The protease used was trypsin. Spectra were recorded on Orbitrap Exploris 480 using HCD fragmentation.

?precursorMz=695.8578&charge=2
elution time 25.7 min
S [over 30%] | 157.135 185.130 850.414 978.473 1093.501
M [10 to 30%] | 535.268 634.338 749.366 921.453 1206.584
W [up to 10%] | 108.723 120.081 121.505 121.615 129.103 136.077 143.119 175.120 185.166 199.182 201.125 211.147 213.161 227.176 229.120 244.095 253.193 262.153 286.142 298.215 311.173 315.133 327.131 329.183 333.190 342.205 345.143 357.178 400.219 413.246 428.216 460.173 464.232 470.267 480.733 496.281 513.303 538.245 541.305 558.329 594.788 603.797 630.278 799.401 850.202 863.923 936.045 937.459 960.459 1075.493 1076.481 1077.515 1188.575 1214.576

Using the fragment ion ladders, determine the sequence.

The precursor at m/z 695.8578 with charge 2+ has a neutral mass of 1389.701 Da.

The y ladder begins at 19.018 (water plus a proton) and is read from the C-terminus:
y1 175.120: +156.102 = R
y2 262.153: +87.033 = S
y3 333.190: +71.037 = A
y4 464.232: +131.042 = M
y5 535.268: +71.036 = A
y6 634.338: +99.070 = V
y7 749.366: +115.028 = D
y8 850.414: +101.048 = T
y9 921.453: +71.039 = A
y10 978.473: +57.020 = G
y11 1093.501: +115.028 = D
y12 1206.584: +113.083 = L/I
From the end of the y ladder to the whole peptide (MH+): 184.12 = a gap consistent with A + L/I

The b series goes from the N-terminus, and its starting value is a proton (1.007):
b2 185.130: +184.123 = a gap consistent with A + L/I
b3 298.215: +113.085 = L/I
b4 413.246: +115.031 = D
b5 470.267: +57.021 = G
b6 541.305: +71.038 = A

Partial sequence: (184.123 Da)LDGATDVAMASR. Any L could be I.

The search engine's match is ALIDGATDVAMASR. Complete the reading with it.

184.123 Da is AL, whose residues add up to 184.121.
The peptide's calculated mass is 1389.692 Da.

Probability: 99%
Assigned peaks:
a2+	157.135
y1+	175.120
b2+	185.130
internal-LI-CO	199.182
internal-ID-CO	201.125
internal-LI	227.176
internal-ID	229.120
internal-DGA	244.095
y2+	262.153
internal-IDG	286.142
b3+	298.215
y3+	333.190
internal-LID	342.205
internal-DGAT	345.143
internal-IDGA	357.178
b4+	413.246
y4+	464.232
b5+	470.267
y10-H2O++	480.733
a6+	513.303
y5+	535.268
y11-H2O++	538.245
b6+	541.305
y12-H2O++	594.788
y12++	603.797
y6+	634.338
y7+	749.366
y8+	850.414
y9+	921.453
y10-H2O+	960.459
y10+	978.473
y11-H2O+	1075.493
y11-NH3+	1076.481
y11+	1093.501
y12-H2O+	1188.575
y12+	1206.584